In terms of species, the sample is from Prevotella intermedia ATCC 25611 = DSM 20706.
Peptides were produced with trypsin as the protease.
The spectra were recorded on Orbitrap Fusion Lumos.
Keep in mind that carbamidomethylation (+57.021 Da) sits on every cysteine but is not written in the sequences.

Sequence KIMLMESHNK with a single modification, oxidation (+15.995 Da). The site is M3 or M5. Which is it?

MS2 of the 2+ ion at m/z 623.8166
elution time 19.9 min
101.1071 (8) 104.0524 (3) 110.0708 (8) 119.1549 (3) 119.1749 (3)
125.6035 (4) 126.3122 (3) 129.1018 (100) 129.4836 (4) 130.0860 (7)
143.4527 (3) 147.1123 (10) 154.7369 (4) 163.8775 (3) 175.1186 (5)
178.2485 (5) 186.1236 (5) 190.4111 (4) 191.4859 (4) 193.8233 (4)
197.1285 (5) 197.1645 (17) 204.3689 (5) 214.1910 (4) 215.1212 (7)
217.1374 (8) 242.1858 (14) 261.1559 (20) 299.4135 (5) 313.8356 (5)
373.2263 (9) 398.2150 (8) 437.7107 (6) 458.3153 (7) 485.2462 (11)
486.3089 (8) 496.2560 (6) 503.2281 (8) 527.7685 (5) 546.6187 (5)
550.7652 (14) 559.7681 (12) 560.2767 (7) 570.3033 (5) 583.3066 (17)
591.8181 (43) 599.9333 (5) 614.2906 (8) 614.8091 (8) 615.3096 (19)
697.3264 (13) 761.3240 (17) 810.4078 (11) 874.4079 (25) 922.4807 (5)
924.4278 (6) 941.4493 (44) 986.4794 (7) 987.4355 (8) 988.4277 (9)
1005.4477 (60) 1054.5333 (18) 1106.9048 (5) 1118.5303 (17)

There is a fit between b3 at 373.2263, y6 at 761.3240 and y7 at 874.4079 and M5, and none between b3 at 373.2263, y6 at 761.3240 and y7 at 874.4079 and M3. Site assignment: M5 (KIMLM(+15.99)ESHNK).

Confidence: high
Fragment ions:
mz,ion
147.1123,y1
261.1559,y2
398.2150,y3
485.2462,y4
614.2906,y5
761.3240,y6
874.4079,y7
437.7107,y7²⁺
1005.4477,y8
503.2281,y8²⁺
1118.5303,y9
559.7681,y9²⁺
242.1858,b2
373.2263,b3
486.3089,b4
986.4794,b8
550.7652,b9²⁺
129.1018,y1-H2O
130.0860,y1-NH3
697.3264,y6-CH4SO
810.4078,y7-CH4SO
941.4493,y8-CH4SO
987.4355,y8-H2O
988.4277,y8-NH3
1054.5333,y9-CH4SO
527.7685,y9-CH4SO²⁺
922.4807,b8-CH4SO
101.1071,a1
214.1910,a2
458.3153,a4
591.8181,precursor-CH4SO²⁺
614.8091,precursor-H2O²⁺
615.3096,precursor-NH3²⁺
104.0524,M immonium
110.0708,H immonium